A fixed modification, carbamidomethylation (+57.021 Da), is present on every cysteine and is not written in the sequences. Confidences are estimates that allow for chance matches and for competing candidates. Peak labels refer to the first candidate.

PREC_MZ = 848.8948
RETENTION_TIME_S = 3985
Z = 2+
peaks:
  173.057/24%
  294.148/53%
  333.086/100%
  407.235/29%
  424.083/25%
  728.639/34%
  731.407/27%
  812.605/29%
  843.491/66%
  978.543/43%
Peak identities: b2 at 173.057; y2 at 294.148; b3 at 333.086; y3 at 407.235; y9 at 978.543
Suggested sequence: GDCGDTLAATQSLLM[Oxidation]K [90%]
Chemical formula: C68H117N19O27S2
Calculated monoisotopic mass: 1695.7808 Da
Precursor mass error: -3.4 ppm
Share of listed intensity explained: 58%
Bond coverage: 5 of 15
Protein's organism: Homo sapiens
Measured neutral mass: 1695.775 Da

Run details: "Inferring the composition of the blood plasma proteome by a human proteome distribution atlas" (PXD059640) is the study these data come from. The sample was taken from Homo sapiens. The digestion used trypsin. Data were collected with HCD fragmentation on Q Exactive.